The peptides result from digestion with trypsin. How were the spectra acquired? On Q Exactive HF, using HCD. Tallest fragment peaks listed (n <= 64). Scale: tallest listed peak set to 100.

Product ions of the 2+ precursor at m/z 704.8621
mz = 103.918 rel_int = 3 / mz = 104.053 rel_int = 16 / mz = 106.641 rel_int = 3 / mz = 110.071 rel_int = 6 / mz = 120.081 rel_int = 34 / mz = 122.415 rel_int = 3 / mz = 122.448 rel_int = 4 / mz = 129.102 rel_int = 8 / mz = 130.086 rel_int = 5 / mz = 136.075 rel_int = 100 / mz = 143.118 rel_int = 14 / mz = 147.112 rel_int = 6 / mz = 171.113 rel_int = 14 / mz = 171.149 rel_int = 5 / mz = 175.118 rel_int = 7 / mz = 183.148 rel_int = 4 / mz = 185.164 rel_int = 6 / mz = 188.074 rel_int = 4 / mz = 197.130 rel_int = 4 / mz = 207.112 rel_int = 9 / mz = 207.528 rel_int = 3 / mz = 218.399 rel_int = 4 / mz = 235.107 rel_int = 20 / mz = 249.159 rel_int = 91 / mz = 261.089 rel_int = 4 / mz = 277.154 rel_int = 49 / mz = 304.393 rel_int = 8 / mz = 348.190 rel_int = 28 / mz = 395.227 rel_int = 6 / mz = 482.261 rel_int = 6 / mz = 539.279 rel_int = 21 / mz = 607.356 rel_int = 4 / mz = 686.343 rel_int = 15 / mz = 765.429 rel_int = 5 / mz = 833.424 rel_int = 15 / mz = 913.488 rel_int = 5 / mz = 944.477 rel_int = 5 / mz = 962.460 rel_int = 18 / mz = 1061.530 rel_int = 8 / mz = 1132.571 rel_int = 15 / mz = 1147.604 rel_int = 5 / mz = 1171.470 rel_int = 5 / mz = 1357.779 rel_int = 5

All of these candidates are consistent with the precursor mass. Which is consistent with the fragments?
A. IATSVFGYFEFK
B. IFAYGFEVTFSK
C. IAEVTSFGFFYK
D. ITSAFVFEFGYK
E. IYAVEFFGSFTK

E fits best. Compare the matched b and y ions: 1 for A, 2 for B, 1 for C, 1 for D and 11 for E.

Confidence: 99%
Matched peaks: 120.08 -> imm F; 129.10 -> y1-H2O+; 130.09 -> y1-NH3+; 136.08 -> imm Y; 143.12 -> internal-AV-CO; 147.11 -> y1+; 171.11 -> internal-AV; 207.11 -> internal-YA-CO; 235.11 -> internal-YA; 249.16 -> a2+; 277.15 -> b2+; 348.19 -> b3+; 395.23 -> y3+; 482.26 -> y4+; 539.28 -> y5+; 686.34 -> y6+; 833.42 -> y7+; 962.46 -> y8+; 1061.53 -> y9+; 1132.57 -> y10+